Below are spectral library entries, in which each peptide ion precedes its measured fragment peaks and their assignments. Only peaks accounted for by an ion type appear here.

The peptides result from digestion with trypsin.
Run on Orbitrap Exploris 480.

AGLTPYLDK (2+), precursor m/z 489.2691
129.065 [16.4%] = b2
129.102 [100.0%] = y1-H2O
130.086 [25.9%] = y1-NH3
136.075 [87.6%] = immonium Y
147.112 [47.3%] = y1
242.148 [16.2%] = b3
262.141 [14.9%] = y2
318.175 [12.8%] = y5²⁺
374.207 [10.1%] = internal PYL
375.219 [23.1%] = y3
538.283 [16.4%] = y4
635.335 [56.4%] = y5
718.376 [9.4%] = y6-H2O
736.383 [34.6%] = y6
Conf.: high

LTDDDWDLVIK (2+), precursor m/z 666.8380
129.101 [100.0%] = y1-H2O
130.086 [54.3%] = y1-NH3
147.112 [79.2%] = y1
159.091 [47.8%] = immonium W
187.143 [84.1%] = a2
197.128 [34.7%] = b2-H2O
215.138 [40.3%] = b2
260.195 [36.0%] = y2
359.264 [17.1%] = y3
472.346 [16.9%] = y4
587.369 [14.5%] = y5
773.445 [22.7%] = y6
888.470 [18.2%] = y7
1003.510 [35.3%] = y8
1118.540 [43.5%] = y9
1219.576 [23.3%] = y10
Conf.: high

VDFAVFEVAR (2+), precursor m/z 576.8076
120.080 [100.0%] = immonium F
158.092 [4.2%] = y1-NH3
175.118 [33.6%] = y1
187.108 [9.2%] = a2
215.102 [15.9%] = b2
334.138 [8.3%] = internal DFA
345.223 [7.2%] = y3
362.173 [4.3%] = b3
474.265 [8.1%] = y4
621.331 [35.9%] = y5
720.403 [27.2%] = y6
791.437 [20.5%] = y7
938.501 [20.3%] = y8
1053.537 [12.3%] = y9
Conf.: high